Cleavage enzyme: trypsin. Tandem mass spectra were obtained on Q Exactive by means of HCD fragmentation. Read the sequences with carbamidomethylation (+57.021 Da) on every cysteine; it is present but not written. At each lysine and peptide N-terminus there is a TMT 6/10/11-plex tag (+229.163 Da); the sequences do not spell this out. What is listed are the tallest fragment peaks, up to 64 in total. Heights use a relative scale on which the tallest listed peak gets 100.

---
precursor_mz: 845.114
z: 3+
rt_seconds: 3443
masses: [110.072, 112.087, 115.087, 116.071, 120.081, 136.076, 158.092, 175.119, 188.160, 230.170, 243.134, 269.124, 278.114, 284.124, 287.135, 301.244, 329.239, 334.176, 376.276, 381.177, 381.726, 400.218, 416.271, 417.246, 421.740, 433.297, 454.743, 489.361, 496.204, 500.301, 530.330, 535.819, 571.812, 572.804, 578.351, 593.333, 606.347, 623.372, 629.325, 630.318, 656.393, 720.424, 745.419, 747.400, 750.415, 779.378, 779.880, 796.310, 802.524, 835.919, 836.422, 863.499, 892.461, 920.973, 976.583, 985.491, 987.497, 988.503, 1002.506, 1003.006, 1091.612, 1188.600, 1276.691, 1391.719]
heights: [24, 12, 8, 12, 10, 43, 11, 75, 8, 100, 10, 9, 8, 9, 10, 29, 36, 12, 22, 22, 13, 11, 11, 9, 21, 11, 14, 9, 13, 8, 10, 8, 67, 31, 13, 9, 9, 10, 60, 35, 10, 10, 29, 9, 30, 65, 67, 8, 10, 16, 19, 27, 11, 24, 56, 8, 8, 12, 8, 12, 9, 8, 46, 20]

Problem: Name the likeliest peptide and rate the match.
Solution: VSW[Trp->Kynurenin]RPPADDGGADILGYILER (90%)

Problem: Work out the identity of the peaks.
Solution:
* 112.087 = imm R-NH3
* 136.076 = imm Y
* 158.092 = y1-NH3
* 175.119 = y1
* 230.170 = tag ion
* 243.134 = int(LE)
* 278.114 = int(SW[Trp->Kynurenin])
* 284.124 = int(PAD)
* 287.135 = y2-NH3
* 301.244 = a1
* 329.239 = b1
* 334.176 = int(LGY)
* 381.177 = int(PPAD)
* 381.726 = b4^2
* 400.218 = y3-NH3
* 416.271 = b2
* 417.246 = y3
* 421.740 = b5-NH3^2
* 496.204 = int(PPADD)
* 530.330 = y4
* 571.812 = b8^2
* 578.351 = a3
* 606.347 = b3
* 629.325 = b9^2
* 745.419 = b4-NH3
* 750.415 = y6
* 779.378 = b13^2
* 779.880 = b13^2 iso1
* 835.919 = b14^2
* 836.422 = b14^2 iso1
* 863.499 = y7
* 892.461 = b15^2
* 920.973 = b16^2
* 976.583 = y8
* 1002.506 = b17^2
* 1003.006 = b17^2 iso1
* 1091.612 = y9
* 1276.691 = y12
* 1391.719 = y13

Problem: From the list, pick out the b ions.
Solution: b1, b2, b3, b4, b8, b9, b13, b14, b15, b16 and b17.

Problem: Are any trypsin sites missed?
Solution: The peptide contains none.

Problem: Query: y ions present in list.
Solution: y1, y3, y4, y6, y7, y8, y9, y12 and y13.

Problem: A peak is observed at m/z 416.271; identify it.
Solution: The ion at m/z 416.271 is b2, corresponding to the first 2 residues (VS), charge 1+.